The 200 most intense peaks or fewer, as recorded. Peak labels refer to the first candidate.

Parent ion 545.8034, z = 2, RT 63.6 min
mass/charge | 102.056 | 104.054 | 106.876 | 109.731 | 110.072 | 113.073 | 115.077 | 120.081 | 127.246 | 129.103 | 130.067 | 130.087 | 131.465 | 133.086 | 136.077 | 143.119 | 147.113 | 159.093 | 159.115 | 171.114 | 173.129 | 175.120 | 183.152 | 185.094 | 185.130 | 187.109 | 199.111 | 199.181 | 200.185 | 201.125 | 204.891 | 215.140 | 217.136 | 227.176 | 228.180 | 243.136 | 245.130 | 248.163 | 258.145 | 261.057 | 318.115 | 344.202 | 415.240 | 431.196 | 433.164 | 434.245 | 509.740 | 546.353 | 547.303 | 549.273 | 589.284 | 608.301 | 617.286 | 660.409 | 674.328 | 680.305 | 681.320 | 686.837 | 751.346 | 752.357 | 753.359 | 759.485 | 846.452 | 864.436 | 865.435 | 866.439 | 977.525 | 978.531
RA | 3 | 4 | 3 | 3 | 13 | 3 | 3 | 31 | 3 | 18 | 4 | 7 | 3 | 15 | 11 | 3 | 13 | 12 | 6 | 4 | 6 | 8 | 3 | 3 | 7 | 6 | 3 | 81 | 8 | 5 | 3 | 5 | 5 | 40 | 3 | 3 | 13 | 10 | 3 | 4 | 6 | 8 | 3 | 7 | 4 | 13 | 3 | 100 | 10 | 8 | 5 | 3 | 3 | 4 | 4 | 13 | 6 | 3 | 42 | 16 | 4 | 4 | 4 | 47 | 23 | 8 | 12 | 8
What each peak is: 147.11 [y1 +K], 248.16 [y2 +T], 434.25 [y3 +W], 549.27 [y4 +D], 680.31 [y5 +M], 751.35 [y6 +A], 864.44 [y7 +I], 977.53 [y8 +L], 227.18 [b2 +IL], 129.10 [y1-H2O], 130.09 [y1-NH3], 199.18 [a2], 185.13 [internal IA], 318.12 [internal AMD], 431.20 [internal IAMD], 104.05 [immonium M], 159.09 [immonium W], 200.19 [a2 isotope], 228.18 [b2 isotope], 865.44 [y7 isotope], 866.44 [y7 2nd isotope], 978.53 [y8 isotope]
Shortlist:
1. ILIAMDWTK | firm
Mods: none
Formula: C51H83N11O13S
Theoretical neutral mass: 1089.5893 Da
Explained intensity: 52%
Bond coverage: 8 of 8
Protein match: External NADH-ubiquinone oxidoreductase 2, mitochondrial (NDE2, Q07500)
Location: 527-535
Taxon: Saccharomyces cerevisiae
Observed mass: 1089.592 Da

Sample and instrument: Taxonomy: Saccharomyces cerevisiae. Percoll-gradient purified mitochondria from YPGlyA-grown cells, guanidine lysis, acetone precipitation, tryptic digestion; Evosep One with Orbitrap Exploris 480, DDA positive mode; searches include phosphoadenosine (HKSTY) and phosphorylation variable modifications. Proteins were subjected to digestion with trypsin.